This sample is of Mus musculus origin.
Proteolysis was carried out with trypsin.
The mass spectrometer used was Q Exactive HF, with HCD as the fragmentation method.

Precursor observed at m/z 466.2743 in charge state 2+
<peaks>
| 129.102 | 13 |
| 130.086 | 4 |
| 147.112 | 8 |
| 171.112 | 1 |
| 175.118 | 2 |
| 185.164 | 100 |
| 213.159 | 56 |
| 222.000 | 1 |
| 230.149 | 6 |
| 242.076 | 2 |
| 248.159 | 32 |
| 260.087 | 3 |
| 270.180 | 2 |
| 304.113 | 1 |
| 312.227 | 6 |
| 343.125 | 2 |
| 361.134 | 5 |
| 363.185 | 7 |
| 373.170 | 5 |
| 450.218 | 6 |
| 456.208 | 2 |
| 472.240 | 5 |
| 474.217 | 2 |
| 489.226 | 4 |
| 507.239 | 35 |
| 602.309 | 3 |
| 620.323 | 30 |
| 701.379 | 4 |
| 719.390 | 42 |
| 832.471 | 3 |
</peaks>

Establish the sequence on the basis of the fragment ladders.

Neutral mass 930.534 Da (precursor m/z 466.2743, 2+).

The y ions, taken from the C-terminus, build up from water plus a proton (19.018):
y1 147.112: +128.094 = K
y2 248.159: +101.047 = T
y3 363.185: +115.026 = D
y4 450.218: +87.033 = S
y5 507.239: +57.021 = G
y6 620.323: +113.084 = L/I
y7 719.390: +99.067 = V
y8 832.471: +113.081 = L/I
The gap from the last y ion to the whole peptide (MH+) is 99.07, which corresponds to V

Stepping through the b ions from the N-terminus, beginning from a proton (1.007):
b2 213.159: +212.152 = a gap that may be L/I + V (this step gives no order)
b3 312.227: +99.068 = V

The peptide VIVLGSDTK is the match, with a theoretical mass of 930.539 Da. Note that the steps do not separate L from I.

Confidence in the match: 0.99
Fragment matches: 129.102 [y1-18], 130.086 [y1-17], 147.112 [y1], 171.112 [internal LG], 185.164 [a2], 213.159 [b2], 230.149 [y2-18], 242.076 [internal GSD-18], 248.159 [y2], 260.087 [internal GSD], 270.180 [internal VLG], 304.113 [internal SDT], 312.227 [b3], 361.134 [internal GSDT], 363.185 [y3], 373.170 [internal LGSD], 450.218 [y4], 489.226 [y5-18], 507.239 [y5], 602.309 [y6-18], 620.323 [y6], 701.379 [y7-18], 719.390 [y7], 832.471 [y8]